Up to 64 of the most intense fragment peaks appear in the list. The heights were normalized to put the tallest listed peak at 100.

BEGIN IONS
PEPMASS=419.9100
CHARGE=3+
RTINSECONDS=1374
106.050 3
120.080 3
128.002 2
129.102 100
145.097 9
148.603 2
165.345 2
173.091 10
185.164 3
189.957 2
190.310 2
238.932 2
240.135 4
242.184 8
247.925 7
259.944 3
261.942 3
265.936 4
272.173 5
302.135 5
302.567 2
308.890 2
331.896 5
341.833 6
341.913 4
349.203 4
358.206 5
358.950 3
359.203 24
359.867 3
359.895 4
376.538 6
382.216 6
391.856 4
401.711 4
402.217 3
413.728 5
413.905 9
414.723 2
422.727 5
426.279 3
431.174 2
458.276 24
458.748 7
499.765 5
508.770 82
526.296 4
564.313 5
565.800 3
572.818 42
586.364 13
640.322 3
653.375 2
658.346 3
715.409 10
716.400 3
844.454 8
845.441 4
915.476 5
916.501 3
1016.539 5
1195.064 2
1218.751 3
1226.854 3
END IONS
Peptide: LKTAEEKVSPR, firm, 99%
Molecular formula: C54H96N16O18
Calculated mass: 1256.7089 Da
Backbone bonds with an ion: 9 of 10
Protein: Nesprin-1 (SYNE1, Q8NF91)
Protein positions: 3614-3624
Protein's organism: Homo sapiens
Observed mass: 1256.708 Da
Peaks accounted for:
m/z 145.097: internal-TA-CO
m/z 173.091: internal-TA
m/z 242.184: b2
m/z 272.173: y2
m/z 302.135: internal-TAE
m/z 349.203: y6-H2O^2+
m/z 358.206: y6^2+
m/z 359.203: y3
m/z 382.216: y10^3+
m/z 413.728: y7-H2O^2+
m/z 413.905: precursor-H2O^3+
m/z 422.727: y7^2+
m/z 431.174: internal-TAEE
m/z 458.276: y4
m/z 499.765: y9-H2O^2+
m/z 508.770: y9^2+
m/z 526.296: b5-NH3
m/z 564.313: y10-NH3^2+
m/z 572.818: y10^2+
m/z 586.364: y5
m/z 715.409: y6
m/z 844.454: y7
m/z 915.476: y8
m/z 1016.539: y9

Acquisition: The sample was sourced from Homo sapiens. These are HCD spectra.